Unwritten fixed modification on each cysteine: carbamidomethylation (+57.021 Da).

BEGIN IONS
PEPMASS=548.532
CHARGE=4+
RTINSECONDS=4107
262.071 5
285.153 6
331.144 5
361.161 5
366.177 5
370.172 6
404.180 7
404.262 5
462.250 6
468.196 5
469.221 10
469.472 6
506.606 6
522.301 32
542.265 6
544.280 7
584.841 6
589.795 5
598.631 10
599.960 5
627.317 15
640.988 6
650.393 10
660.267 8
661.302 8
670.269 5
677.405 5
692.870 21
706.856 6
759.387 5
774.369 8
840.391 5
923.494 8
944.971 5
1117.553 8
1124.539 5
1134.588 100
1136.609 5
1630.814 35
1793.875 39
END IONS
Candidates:
- VANLYDMLHPNASDKFTVR (very likely)
Molecular formula: C97H151N27O29S; Backbone bonds with an ion: 8 of 18; Measured neutral mass: 2190.099 Da
Explained peaks: 285.153 b3 | 370.172 internal PNAS | 462.250 y8 2+ | 522.301 y4 | 544.280 y14 3+ | 598.631 y15 3+ | 627.317 y11-H2O 2+ | 650.393 y5 | 692.870 y12 2+ | 923.494 y8 | 944.971 y16-H2O 2+ | 1117.553 y10-NH3 | 1134.588 y10 | 1630.814 y14 | 1793.875 y15

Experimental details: Derived from Flavobacterium johnsoniae. Sample details: medium: CYE medium. Proteins were subjected to digestion with trypsin. The instrument used was timsTOF Pro.